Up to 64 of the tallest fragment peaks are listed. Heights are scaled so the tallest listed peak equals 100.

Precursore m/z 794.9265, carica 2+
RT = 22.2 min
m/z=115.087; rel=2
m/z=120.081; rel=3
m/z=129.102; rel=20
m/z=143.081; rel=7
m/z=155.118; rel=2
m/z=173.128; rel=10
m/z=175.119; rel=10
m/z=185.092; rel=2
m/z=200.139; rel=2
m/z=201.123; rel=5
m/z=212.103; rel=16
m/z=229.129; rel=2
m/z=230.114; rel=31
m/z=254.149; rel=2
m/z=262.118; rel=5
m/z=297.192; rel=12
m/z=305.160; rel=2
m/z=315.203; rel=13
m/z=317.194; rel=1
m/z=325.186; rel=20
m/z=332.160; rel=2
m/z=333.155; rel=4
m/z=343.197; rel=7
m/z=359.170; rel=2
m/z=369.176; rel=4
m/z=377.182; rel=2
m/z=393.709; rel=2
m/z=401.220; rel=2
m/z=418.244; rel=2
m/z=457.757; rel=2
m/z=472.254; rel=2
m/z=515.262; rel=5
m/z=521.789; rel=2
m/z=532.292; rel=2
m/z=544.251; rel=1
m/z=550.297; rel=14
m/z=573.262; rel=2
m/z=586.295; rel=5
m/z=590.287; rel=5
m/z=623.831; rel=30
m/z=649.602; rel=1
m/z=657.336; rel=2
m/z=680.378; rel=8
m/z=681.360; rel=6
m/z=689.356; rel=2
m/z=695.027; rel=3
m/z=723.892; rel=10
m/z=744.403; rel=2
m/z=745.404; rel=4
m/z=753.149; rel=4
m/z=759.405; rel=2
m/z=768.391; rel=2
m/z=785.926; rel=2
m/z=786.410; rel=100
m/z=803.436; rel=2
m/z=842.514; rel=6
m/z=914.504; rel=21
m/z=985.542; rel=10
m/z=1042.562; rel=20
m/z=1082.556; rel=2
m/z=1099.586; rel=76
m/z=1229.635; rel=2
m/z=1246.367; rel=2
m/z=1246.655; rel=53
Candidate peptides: {"AASIFGGAKPVD(+57.02)TAAR": "90%"}
Theoretical neutral mass: 1587.8369 Da
Precursor error: +1.0 ppm
From protein: Eukaryotic translation initiation factor 4B (EIF4B, P23588)
Protein positions: 357-372
Taxon: Homo sapiens
Marked peaks:
m/z=115.087; rel=2; assignment=a_2+
m/z=120.081; rel=3; assignment=F immonium
m/z=129.102; rel=20; assignment=?
m/z=143.081; rel=7; assignment=b_2+
m/z=155.118; rel=2; assignment=?
m/z=173.128; rel=10; assignment=SI-CO internal
m/z=175.119; rel=10; assignment=y_1+
m/z=185.092; rel=2; assignment=?
m/z=200.139; rel=2; assignment=AK internal
m/z=201.123; rel=5; assignment=SI internal
m/z=212.103; rel=16; assignment=b_3-H2O+
m/z=229.129; rel=2; assignment=y_2-NH3+
m/z=230.114; rel=31; assignment=b_3+
m/z=254.149; rel=2; assignment=?
m/z=262.118; rel=5; assignment=FGG internal
m/z=297.192; rel=12; assignment=AKP internal
m/z=305.160; rel=2; assignment=?
m/z=315.203; rel=13; assignment=a_4+
m/z=317.194; rel=1; assignment=y_3+
m/z=325.186; rel=20; assignment=b_4-H2O+
m/z=332.160; rel=2; assignment=?
m/z=333.155; rel=4; assignment=FGGA internal
m/z=343.197; rel=7; assignment=b_4+
m/z=359.170; rel=2; assignment=?
m/z=369.176; rel=4; assignment=PVD(+57.02) internal
m/z=377.182; rel=2; assignment=?
m/z=393.709; rel=2; assignment=b_9-NH3++
m/z=401.220; rel=2; assignment=y_4-NH3+
m/z=418.244; rel=2; assignment=y_4+
m/z=457.757; rel=2; assignment=y_8++
m/z=472.254; rel=2; assignment=b_5-H2O+
m/z=515.262; rel=5; assignment=?
m/z=521.789; rel=2; assignment=y_10++
m/z=532.292; rel=2; assignment=?
m/z=544.251; rel=1; assignment=?
m/z=550.297; rel=14; assignment=y_11++
m/z=573.262; rel=2; assignment=y_5-NH3+
m/z=586.295; rel=5; assignment=b_7-H2O+
m/z=590.287; rel=5; assignment=y_5+
m/z=623.831; rel=30; assignment=y_12++
m/z=649.602; rel=1; assignment=?
m/z=657.336; rel=2; assignment=b_8-H2O+
m/z=680.378; rel=8; assignment=y_13++
m/z=681.360; rel=6; assignment=?
m/z=689.356; rel=2; assignment=y_6+
m/z=695.027; rel=3; assignment=?
m/z=723.892; rel=10; assignment=y_14++
m/z=744.403; rel=2; assignment=?
m/z=745.404; rel=4; assignment=?
m/z=753.149; rel=4; assignment=?
m/z=759.405; rel=2; assignment=y_15++
m/z=768.391; rel=2; assignment=y_7-H2O+
m/z=785.926; rel=2; assignment=prec-H2O++
m/z=786.410; rel=100; assignment=y_7+
m/z=803.436; rel=2; assignment=b_9+
m/z=842.514; rel=6; assignment=?
m/z=914.504; rel=21; assignment=y_8+
m/z=985.542; rel=10; assignment=y_9+
m/z=1042.562; rel=20; assignment=y_10+
m/z=1082.556; rel=2; assignment=y_11-NH3+
m/z=1099.586; rel=76; assignment=y_11+
m/z=1229.635; rel=2; assignment=y_12-NH3+
m/z=1246.367; rel=2; assignment=?
m/z=1246.655; rel=53; assignment=y_12+

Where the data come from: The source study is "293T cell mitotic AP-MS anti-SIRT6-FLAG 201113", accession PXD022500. Species of origin: Homo sapiens. The sample: strain: HEK293T; material: cells; treatment: paclitaxel (mitotic arrest); time: mitosis; medium: DMEM with 10% fetal bovine serum; extract: anti-FLAG immunoprecipitation, in-gel digest. The digesting enzyme was trypsin. Measured on Q Exactive HF (HCD).